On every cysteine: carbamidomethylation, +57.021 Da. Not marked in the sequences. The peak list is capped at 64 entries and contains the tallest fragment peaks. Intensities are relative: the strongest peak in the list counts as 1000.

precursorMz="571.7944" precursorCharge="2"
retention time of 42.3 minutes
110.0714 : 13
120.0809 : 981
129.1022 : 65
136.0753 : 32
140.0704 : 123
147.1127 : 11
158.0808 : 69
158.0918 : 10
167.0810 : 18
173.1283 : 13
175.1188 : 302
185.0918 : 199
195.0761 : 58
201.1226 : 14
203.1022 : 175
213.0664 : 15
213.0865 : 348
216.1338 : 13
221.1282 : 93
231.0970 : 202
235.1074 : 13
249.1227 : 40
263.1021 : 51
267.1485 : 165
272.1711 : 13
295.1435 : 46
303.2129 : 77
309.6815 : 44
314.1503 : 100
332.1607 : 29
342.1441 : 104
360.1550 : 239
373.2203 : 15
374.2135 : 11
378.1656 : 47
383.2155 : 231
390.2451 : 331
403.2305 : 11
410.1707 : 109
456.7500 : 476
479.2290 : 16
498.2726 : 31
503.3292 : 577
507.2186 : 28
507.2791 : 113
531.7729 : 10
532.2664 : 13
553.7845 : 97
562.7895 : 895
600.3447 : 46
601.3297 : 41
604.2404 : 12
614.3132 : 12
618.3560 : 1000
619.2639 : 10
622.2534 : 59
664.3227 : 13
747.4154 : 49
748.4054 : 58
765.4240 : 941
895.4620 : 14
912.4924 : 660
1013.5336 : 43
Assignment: ETFFN(+0.98)LSKR
Certainty: 99%
Mods: deamidation on N5
Formula: C52H79N13O16
Theoretical neutral mass: 1141.5768 Da
Precursor error: -2.2 ppm
Explained intensity: 87%
Precursor neutral mass: 1141.574 Da
Labelled peaks:
120.08 → imm(F)
158.09 → y(1)-NH3
173.13 → internal-LS-CO
175.12 → y(1)
201.12 → internal-LS
203.10 → a(2)
213.09 → b(2)-H2O
216.13 → internal-SK
221.13 → internal-TF-CO
231.10 → b(2)
235.11 → internal-FN(+0.98)-CO
249.12 → internal-TF
263.10 → internal-FN(+0.98)
267.15 → internal-FF-CO
295.14 → internal-FF
303.21 → y(2)
309.68 → y(5)++
360.16 → b(3)-H2O
373.22 → y(3)-NH3
374.21 → y(6)-H2O++
378.17 → b(3)
383.22 → y(6)++
390.25 → y(3)
410.17 → internal-FFN(+0.98)
456.75 → y(7)++
498.27 → y(8)-H2O++
503.33 → y(4)
507.22 → b(4)-H2O
562.79 → precursor-H2O++
600.34 → y(5)-H2O
601.33 → y(5)-NH3
618.36 → y(5)
622.25 → b(5)-H2O
747.42 → y(6)-H2O
765.42 → y(6)
895.46 → y(7)-NH3
912.49 → y(7)
1013.53 → y(8)

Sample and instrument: Sample from Homo sapiens. Enzyme used for proteolysis: trypsin. Method used for fragmentation: HCD.